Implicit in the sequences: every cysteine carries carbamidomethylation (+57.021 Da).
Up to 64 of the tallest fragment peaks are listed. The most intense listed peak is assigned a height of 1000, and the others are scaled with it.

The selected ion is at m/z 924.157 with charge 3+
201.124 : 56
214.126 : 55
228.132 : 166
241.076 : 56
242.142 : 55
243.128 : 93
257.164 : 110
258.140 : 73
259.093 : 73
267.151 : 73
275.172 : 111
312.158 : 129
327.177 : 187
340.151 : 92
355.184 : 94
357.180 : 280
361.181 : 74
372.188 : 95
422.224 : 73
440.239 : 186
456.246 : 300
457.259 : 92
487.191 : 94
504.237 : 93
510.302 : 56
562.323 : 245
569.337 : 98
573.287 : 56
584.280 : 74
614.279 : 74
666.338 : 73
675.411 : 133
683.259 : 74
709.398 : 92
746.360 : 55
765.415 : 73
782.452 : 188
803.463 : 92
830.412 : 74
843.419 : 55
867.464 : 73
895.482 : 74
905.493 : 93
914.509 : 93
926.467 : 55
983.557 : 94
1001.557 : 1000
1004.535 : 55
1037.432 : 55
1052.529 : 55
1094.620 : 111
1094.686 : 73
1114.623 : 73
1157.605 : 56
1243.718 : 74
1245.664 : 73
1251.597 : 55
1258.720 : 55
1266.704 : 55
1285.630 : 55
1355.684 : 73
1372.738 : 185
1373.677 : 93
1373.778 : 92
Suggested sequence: NLEVLNVFNNQIEELPTQISSLQK - 0.99
PTMs: none
Theoretical neutral mass: 2769.4549 Da
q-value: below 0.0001
Peak labels: y9 (1001.56), b4 (456.25), b3 (357.18), y5 (562.32), b7 (782.45), y12 (1372.74), b2 (228.13), y6 (675.41), y2 (275.17), y2-H2O (257.16), b5 (569.34), y9-H2O (983.56), b3-NH3 (340.15), y7 (803.46), y2-NH3 (258.14), int. EE (259.09), b6-NH3 (666.34), b7-NH3 (765.42), y12-NH3 (1355.68), int. IS (201.12), b10 (1157.61), b11 (1285.63)

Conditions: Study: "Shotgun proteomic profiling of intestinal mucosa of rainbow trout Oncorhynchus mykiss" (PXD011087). Sample: Oncorhynchus mykiss. Sample details: material: posterior intestinal mucosa; treatment: mock exposure (sterile tryptic soya broth); time: 3 days post exposure; extract: FASP tryptic digest. Protease used: trypsin. Note that the instrument was TripleTOF 5600.